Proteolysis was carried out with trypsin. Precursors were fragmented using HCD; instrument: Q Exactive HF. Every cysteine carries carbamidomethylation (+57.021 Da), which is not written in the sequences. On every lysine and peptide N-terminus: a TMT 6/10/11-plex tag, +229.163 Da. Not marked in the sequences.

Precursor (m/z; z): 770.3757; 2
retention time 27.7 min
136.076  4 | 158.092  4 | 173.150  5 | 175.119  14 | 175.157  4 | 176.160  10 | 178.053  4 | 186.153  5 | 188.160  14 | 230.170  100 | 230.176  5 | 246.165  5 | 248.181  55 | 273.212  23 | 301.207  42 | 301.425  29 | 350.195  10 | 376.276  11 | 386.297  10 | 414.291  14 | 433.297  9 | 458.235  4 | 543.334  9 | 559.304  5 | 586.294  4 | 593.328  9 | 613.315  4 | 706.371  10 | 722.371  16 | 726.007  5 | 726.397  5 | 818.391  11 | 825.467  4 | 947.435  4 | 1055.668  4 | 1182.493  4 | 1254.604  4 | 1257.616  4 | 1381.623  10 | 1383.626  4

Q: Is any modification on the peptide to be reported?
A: None.

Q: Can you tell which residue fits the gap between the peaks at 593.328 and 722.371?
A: The peaks are 129.043 apart, matching glutamate (E) with residue mass 129.043.

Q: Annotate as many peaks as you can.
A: cleaved tag at 230.170 | b(1)+ at 301.207 | a(1)+ at 273.212 | y(4)+ at 722.371 | b(2)+ at 414.291 | y(1)+ at 376.276 | b(5)+ at 818.391 | a(2)+ at 386.297 | y(3)+ at 593.328 | y(2)+ at 433.297 | b(3)+ at 543.334 | b(6)+ at 947.435

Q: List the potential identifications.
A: AIECDECGK
Confidence: fairly confident

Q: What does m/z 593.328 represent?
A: m/z 593.328 = y(3)+; the last 3 residues (CGK), charge 1+.

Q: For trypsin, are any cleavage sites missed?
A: There are none.

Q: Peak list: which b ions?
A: b1, b2, b3, b5 and b6.